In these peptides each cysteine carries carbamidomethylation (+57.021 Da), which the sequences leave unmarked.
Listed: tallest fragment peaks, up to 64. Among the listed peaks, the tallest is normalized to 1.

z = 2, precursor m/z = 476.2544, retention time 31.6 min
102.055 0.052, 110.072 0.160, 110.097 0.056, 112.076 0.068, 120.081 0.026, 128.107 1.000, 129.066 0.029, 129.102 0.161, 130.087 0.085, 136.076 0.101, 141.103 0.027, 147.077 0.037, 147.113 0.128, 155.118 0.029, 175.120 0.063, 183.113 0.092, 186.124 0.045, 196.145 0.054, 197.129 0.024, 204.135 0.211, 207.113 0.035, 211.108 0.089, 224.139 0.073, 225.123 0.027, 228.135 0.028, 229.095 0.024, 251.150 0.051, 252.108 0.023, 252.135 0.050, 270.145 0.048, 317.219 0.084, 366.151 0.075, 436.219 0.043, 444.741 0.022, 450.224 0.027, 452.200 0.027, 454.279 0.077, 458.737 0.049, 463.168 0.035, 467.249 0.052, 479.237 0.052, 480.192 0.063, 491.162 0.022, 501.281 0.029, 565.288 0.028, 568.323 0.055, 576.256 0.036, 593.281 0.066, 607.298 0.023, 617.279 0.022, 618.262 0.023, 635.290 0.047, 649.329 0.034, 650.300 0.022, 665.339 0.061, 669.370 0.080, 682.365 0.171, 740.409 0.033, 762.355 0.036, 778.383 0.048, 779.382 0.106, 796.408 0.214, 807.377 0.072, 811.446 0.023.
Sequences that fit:
1. [+42.0106]-LNNNHLGK | 85%
Chemical formula: C40H66N14O13; Backbone bonds with an ion: 7 of 7; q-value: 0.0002; Measured neutral mass: 950.494 Da; Order not fixed by the main ion series: none
Annotation: 128.107 a1, 796.408 y7, 204.135 y2, 682.365 y6, 129.102 y1-H2O, 110.072 immonium H, 147.113 y1, 779.382 y7-NH3, 130.087 y1-NH3, 317.219 y3, 454.279 y4, 366.151 int(NNH), 480.192 int(NNNH), 665.339 y6-NH3, 568.323 y5, 479.237 int(NNHL), 467.249 parent-H2O^2, 251.150 int(HL), 252.135 b2-H2O, 270.145 b2, 635.290 b5, 186.124 y2-H2O, 229.095 int(NN), 607.298 a5, 618.262 b5-NH3, 252.108 int(NH), 617.279 b5-H2O

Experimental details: The sample material stems from Bombyx mori. The digest was prepared with trypsin. For these measurements the instrument was Orbitrap Exploris 480 and fragmentation was done by HCD.